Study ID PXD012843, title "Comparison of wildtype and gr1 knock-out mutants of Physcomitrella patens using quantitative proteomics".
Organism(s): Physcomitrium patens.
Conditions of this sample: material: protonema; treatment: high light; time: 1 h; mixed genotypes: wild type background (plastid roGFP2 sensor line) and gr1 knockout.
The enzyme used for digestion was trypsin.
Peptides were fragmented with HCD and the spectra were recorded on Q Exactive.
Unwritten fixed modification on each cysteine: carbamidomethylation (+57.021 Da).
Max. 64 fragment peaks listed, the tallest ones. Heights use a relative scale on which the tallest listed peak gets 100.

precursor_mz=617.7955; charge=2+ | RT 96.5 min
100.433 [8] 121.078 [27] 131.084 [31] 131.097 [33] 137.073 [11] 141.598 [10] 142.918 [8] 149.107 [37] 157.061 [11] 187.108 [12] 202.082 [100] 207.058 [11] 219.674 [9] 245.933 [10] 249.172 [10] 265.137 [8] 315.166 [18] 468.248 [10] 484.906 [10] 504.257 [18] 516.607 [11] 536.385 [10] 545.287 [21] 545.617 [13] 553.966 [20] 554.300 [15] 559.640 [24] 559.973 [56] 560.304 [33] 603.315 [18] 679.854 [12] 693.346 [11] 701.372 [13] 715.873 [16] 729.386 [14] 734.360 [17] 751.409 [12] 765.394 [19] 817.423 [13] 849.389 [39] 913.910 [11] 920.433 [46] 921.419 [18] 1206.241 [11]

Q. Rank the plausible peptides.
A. SNIADMVNTGGR (confidence 0.99)

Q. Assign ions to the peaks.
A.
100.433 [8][unassigned] 121.078 [27][unassigned] 131.084 [31][unassigned] 131.097 [33][unassigned] 137.073 [11][unassigned] 141.598 [10][unassigned] 142.918 [8][unassigned] 149.107 [37][unassigned] 157.061 [11][unassigned] 187.108 [12][unassigned] 202.082 [100][b2] 207.058 [11][unassigned] 219.674 [9][unassigned] 245.933 [10][unassigned] 249.172 [10][unassigned] 265.137 [8][unassigned] 315.166 [18][b3] 468.248 [10][unassigned] 484.906 [10][unassigned] 504.257 [18][y5] 516.607 [11][unassigned] 536.385 [10][unassigned] 545.287 [21][unassigned] 545.617 [13][unassigned] 553.966 [20][unassigned] 554.300 [15][unassigned] 559.640 [24][unassigned] 559.973 [56][unassigned] 560.304 [33][unassigned] 603.315 [18][y6] 679.854 [12][unassigned] 693.346 [11][unassigned] 701.372 [13][unassigned] 715.873 [16][unassigned] 729.386 [14][unassigned] 734.360 [17][y7] 751.409 [12][unassigned] 765.394 [19][unassigned] 817.423 [13][unassigned] 849.389 [39][y8] 913.910 [11][unassigned] 920.433 [46][y9] 921.419 [18][unassigned] 1206.241 [11][unassigned]

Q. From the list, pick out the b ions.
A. b2 and b3.

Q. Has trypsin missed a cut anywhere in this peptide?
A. Zero.

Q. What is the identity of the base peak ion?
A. m/z 202.082 is labelled b2, which refers to the first 2 residues (SN), charge 1+.

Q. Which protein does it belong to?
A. Cytosol aminopeptidase domain-containing protein (LOC112295126, A0A2K1J1S8), residues 556 to 567.